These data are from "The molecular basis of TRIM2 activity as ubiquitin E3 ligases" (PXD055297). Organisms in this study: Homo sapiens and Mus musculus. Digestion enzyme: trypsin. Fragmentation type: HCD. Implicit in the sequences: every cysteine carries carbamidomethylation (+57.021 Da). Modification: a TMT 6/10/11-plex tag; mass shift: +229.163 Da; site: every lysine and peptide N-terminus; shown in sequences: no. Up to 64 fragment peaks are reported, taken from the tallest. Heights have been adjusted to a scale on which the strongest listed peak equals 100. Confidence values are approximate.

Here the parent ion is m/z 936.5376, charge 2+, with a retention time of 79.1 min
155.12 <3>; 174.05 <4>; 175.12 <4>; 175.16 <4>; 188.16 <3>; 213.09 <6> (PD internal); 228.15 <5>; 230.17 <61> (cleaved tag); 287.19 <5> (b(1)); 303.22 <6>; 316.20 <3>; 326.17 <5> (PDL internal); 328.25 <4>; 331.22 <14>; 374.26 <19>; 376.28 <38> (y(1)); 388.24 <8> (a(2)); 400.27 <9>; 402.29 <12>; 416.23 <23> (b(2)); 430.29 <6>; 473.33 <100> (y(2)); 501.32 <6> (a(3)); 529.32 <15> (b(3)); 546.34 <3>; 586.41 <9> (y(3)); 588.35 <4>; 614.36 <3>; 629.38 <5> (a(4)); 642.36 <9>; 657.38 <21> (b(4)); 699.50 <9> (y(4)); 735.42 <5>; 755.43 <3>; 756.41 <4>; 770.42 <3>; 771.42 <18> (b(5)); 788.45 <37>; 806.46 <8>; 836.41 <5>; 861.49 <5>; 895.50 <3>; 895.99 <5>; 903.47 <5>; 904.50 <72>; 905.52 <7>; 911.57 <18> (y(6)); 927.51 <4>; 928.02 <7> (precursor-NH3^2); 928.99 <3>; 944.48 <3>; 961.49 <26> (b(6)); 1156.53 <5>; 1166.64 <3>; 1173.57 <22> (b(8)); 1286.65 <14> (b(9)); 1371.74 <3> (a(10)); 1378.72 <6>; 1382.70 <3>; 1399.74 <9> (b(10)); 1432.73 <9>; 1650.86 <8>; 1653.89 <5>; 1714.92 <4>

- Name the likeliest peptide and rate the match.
  GELQNW(kyn)PDLLPK - 90%

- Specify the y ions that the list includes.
  y1, y2, y3, y4 and y6.